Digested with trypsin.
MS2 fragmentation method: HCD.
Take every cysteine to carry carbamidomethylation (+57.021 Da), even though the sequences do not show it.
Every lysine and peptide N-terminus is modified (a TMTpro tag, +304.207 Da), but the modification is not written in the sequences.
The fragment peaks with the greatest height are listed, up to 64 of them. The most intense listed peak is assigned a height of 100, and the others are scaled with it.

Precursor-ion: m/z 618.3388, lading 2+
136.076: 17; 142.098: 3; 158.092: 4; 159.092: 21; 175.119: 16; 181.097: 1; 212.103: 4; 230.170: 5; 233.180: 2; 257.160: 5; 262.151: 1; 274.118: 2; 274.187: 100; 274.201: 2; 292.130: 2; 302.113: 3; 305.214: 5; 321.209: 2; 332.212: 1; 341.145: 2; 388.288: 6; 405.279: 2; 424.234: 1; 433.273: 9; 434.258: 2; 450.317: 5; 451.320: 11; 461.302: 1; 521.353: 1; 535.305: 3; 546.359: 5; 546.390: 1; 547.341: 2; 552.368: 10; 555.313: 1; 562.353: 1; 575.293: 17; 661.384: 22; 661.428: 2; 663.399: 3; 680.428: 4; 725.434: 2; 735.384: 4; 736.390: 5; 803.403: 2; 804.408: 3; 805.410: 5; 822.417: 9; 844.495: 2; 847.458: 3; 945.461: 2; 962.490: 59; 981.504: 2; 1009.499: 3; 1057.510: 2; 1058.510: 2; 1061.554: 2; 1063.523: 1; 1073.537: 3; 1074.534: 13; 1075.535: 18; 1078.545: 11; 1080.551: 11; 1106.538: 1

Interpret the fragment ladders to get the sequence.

The precursor ion at m/z 618.3388 carries charge 2+, so its neutral mass is 1234.663 Da.

The y series goes from the C-terminus, and its starting value is water plus a proton (19.018):
y1 175.119: +156.101 = R
y2 274.187: +99.068 = V
y4 575.293: +301.106 = a gap that fits D + W (order open)
y6 803.403: +228.110 = a gap that fits D + L/I, or E + V, or M + P (order open)
From the end of the y ladder to the whole peptide (MH+): 432.27 = Q with the terminal +304.21

Reading from the N-terminal end, the b series starts at a proton (1.007):
b1 433.273: +432.266 = Q with the terminal +304.21
b2 546.359: +113.086 = L/I
b3 661.384: +115.025 = D
b4 847.458: +186.074 = W
b5 962.490: +115.032 = D
b6 1061.554: +99.064 = V
Last b -> MH+ - H2O (whole peptide): 156.11 = R

Matched peptide: QLDWDVR. Calculated mass: 1234.663 Da. Note that the steps do not separate L from I.

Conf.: 99%
What each peak is: {"y1-NH3": 158.092, "imm(W)": 159.092, "y1": 175.119, "y2-NH3": 257.160, "int(DW-CO)": 274.118, "y2": 274.187, "int(DW)": 302.113, "cleaved tag": 305.214, "a1": 405.279, "b1": 433.273, "b2": 546.359, "y4": 575.293, "b3": 661.384, "y6": 803.403, "b4": 847.458, "b5-NH3": 945.461, "b5": 962.490, "b6": 1061.554}